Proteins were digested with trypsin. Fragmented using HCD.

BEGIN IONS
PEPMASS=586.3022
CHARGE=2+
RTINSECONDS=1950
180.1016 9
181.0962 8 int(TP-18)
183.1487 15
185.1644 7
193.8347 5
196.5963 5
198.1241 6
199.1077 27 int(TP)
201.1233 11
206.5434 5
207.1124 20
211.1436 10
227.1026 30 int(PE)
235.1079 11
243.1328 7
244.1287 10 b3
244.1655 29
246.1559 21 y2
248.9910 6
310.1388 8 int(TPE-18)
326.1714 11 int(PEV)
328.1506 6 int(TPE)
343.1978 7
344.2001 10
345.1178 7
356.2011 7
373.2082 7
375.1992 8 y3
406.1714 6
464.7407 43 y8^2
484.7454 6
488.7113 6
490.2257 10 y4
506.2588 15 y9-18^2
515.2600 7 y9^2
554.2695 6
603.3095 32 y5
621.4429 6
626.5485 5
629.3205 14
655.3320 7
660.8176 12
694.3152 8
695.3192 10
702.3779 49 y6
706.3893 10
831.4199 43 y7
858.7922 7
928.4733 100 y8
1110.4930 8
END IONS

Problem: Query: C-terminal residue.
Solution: Arginine, written R.

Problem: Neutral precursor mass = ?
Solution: The m/z less the proton mass (1.00728), all multiplied by 2, is 1170.590 Da.

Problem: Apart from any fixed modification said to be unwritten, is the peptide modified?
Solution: No reportable modification.

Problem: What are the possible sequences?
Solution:
- AATPEVLDEAR (confidence 99%)

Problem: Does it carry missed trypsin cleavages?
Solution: No missed sites.

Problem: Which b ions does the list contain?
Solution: b3.

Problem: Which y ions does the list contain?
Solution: y2, y3, y4, y5, y6, y7, y8 and y9.

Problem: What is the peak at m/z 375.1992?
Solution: m/z 375.1992, ion y3, the last 3 residues (EAR), charge 1+.